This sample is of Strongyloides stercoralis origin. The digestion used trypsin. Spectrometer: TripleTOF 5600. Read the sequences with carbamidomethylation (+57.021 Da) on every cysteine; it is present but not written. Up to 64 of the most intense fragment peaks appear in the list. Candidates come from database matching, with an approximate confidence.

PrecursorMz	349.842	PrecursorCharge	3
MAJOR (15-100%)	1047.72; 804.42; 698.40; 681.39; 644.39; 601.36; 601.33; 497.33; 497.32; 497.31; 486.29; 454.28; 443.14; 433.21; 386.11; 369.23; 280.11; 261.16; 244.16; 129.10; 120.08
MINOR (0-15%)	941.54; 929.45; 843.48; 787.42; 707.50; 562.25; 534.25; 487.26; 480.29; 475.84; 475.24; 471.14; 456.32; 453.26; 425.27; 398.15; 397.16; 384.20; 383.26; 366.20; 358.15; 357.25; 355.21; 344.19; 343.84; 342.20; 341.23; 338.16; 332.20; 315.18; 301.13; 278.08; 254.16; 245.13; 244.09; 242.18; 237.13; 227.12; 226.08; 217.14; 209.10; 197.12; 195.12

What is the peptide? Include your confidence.
ENCFPRPK
Chance of being right: 98%

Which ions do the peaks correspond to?
| m/z | ion |
|---|---|
| 244.16 | y2 |
| 497.32 | y4 |
| 644.39 | y5 |
| 804.42 | y6 |
| 244.09 | b2 |
| 129.10 | y1-H2O |
| 480.29 | y4-NH3 |
| 226.08 | b2-H2O |
| 386.11 | b3-H2O |
| 343.84 | prec-H2O 3+ |
| 120.08 | imm F |

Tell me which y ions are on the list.
y2, y4, y5 and y6.

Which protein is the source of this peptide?
Uncharacterized protein (A0A0K0ESQ8), residues 213 to 220.